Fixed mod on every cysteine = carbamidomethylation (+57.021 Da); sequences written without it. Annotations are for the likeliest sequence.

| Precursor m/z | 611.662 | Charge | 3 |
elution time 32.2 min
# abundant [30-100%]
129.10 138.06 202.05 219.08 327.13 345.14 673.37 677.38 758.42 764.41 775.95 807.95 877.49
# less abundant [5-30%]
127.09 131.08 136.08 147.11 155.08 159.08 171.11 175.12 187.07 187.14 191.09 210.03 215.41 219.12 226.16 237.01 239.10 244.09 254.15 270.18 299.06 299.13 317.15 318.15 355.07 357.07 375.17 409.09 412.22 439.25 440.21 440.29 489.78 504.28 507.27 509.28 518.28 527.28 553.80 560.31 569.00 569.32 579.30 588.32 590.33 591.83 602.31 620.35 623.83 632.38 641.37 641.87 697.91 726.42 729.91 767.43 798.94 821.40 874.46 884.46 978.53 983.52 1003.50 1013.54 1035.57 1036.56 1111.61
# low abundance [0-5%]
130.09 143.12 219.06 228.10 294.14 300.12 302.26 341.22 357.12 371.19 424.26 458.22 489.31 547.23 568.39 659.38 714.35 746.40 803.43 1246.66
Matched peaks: 147.11 (y1 +K); 504.28 (y4 +PM(+15.99)L); 632.38 (y5 +K); 588.32 (y11++); 1246.66 (y12 +A); 623.83 (y12++); 673.37 (y13++ +V); 729.91 (y14++ +I); 758.42 (y15++ +G); 807.95 (y16++ +V); 219.08 (b2 +AM(+15.99)); 318.15 (b3 +V); 375.17 (b4 +G); 129.10 (y1-H2O); 130.09 (y1-NH3); 440.29 (y4-CH4SO); 568.39 (y5-CH4SO); 591.83 (y12-CH4SO++); 641.37 (y13-CH4SO++); 697.91 (y14-CH4SO++); 726.42 (y15-CH4SO++); 775.95 (y16-CH4SO++); 155.08 (b2-CH4SO); 254.15 (b3-CH4SO); 424.26 (b5-CH4SO); 191.09 (a2); 590.33 (p-CH4SO+++); 270.18 (internal VGI); 341.22 (internal GIVA); 641.87 (y13-CH4SO++ M+1)
Ranking:
- AM(+15.99)VGIVAGGGRTDKPM(+15.99)LK (confidence 99%)
Modified residues: oxidation on M2 and oxidation on M16
Elemental formula: C77H137N23O24S2
Intensity explained: 38%
Protein: Uncharacterized protein (Esi_0092_0010, D7G8U3)
Protein positions: 164-181
Precursor neutral mass: 1831.964 Da
Residues the ladder does not order: A1-M2, G8-D13, P15-L17
Probably mixed in: DAGTISGMSVKR (2+), giving 175.12 (y1); 187.07 (b2); 244.09 (b3); 345.14 (b4); 458.22 (b5); 489.31 (y4); 620.35 (y5); 677.38 (y6); 764.41 (y7); 877.49 (y8); 1035.57 (y10)

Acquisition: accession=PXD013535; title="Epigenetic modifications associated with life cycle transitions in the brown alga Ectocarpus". organism=Ectocarpus siliculosus. Experimental condition: strain: Ec32; material: histones from isolated nuclei; extract: acid-extracted histones, SDS-PAGE gel band, protease digest. Digestion enzyme: trypsin. Spectra from Q Exactive HF-X, fragmentation method HCD.